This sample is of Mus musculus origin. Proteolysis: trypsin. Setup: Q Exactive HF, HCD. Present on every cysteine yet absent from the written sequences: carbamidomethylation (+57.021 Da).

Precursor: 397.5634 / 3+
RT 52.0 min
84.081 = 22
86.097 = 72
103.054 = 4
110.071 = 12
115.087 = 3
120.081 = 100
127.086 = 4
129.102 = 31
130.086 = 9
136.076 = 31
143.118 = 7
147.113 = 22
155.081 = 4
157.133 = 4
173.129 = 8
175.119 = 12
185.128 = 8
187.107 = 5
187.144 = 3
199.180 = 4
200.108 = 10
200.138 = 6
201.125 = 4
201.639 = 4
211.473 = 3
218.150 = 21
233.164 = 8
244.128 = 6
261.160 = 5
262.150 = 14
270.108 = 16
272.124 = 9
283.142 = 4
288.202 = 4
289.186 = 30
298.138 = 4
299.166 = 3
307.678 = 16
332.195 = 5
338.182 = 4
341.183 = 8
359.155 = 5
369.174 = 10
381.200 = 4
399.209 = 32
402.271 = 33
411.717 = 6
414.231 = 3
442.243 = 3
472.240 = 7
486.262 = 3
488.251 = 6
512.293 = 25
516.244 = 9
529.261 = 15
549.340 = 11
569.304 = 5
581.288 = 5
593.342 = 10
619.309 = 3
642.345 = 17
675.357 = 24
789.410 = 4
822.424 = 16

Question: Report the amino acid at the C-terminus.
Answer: K, lysine.

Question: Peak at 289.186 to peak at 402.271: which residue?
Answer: Measured gap 113.085 versus residue mass 113.084: a match to leucine or isoleucine (L/I).

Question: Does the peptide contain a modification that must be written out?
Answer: No.

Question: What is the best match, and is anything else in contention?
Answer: GLKDDLFLAAK (confident, 99%)

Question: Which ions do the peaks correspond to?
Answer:
mz,ion
147.113,y1
218.150,y2
289.186,y3
402.271,y4
201.639,y4^2
549.340,y5
414.231,b4
529.261,b5
642.345,b6
789.410,b7
129.102,y1-18
130.086,y1-17
200.138,y2-18
201.125,y2-17
143.118,a2
157.133,int LA-28
185.128,int LA
233.164,int LF-28
244.128,int KD
261.160,int LF
332.195,int FLA
359.155,int KDD
472.240,int LKDD
84.081,K-17 immonium
86.097,L/I immonium
120.081,F immonium

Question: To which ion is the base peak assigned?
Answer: At m/z 120.081 the ion is F immonium, which denotes the immonium ion of phenylalanine.

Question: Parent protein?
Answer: Histone-lysine N-methyltransferase Smyd1 (Smyd1, P97443), residues 282 to 292.

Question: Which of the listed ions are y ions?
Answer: y1, y2, y3, y4 and y5.